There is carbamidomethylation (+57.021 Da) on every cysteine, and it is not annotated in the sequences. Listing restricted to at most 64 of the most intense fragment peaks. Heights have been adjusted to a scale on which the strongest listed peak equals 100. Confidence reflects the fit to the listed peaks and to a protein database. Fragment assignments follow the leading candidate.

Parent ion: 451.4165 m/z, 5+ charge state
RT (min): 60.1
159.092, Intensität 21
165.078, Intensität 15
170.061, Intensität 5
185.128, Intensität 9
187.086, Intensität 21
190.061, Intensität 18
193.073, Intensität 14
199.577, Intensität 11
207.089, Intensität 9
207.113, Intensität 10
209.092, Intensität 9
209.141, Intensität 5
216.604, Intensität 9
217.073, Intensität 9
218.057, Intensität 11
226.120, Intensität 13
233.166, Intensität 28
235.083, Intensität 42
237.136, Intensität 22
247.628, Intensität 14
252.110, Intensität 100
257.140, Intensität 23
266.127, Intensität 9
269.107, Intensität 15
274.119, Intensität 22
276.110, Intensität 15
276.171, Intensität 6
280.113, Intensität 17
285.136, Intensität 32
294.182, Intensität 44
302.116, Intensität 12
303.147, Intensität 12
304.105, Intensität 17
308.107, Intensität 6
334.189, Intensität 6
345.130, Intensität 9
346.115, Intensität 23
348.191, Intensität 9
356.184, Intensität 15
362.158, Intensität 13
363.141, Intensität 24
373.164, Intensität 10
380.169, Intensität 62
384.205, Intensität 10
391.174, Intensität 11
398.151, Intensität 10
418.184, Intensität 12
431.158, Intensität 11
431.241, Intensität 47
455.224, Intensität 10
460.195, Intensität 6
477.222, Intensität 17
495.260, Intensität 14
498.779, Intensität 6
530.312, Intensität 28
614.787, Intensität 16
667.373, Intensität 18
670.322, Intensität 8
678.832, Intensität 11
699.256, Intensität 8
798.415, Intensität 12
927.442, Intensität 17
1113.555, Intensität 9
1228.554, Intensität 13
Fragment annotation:
294.182	y2
431.241	y3
530.312	y4
667.373	y5
334.189	y5^2
798.415	y6
927.442	y7
1228.554	y9
614.787	y9^2
678.832	y10^2
252.110	b2
380.169	b3
477.222	b4
276.171	y2-18
455.224	y7-18^2
670.322	y10-17^2
235.083	b2-17
362.158	b3-18
363.141	b3-17
460.195	b4-17
209.141	int. HV-28
226.120	int. QP
237.136	int. HV
257.140	int. HF-28
266.127	int. HQ
269.107	int. MH
274.119	int. DW-28
280.113	int. CF-28
285.136	int. HF
302.116	int. DW
308.107	int. CF
384.205	int. VHF
398.151	int. EMH
431.158	int. DWE
159.092	Imm-W
Peptide: NHQPCFLKDWEMHVHFK
How sure: secure
Chemical formula: C103H145N29O25S2
Calculated mass: 2252.0408 Da
Share of listed intensity explained: 67%
Cleavages seen: 11 of 16
From protein: Vesicular integral-membrane protein VIP36 (LMAN2, Q12907)
Taxon: Homo sapiens
Stretches of unproven order: N1-H2, C5-L7, D9-W10, F16-K17

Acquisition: This one is from Homo sapiens. Sample details: material: cultured colon cancer cells; method: Q Exactive LC-MS/MS. Which fragmentation method? HCD.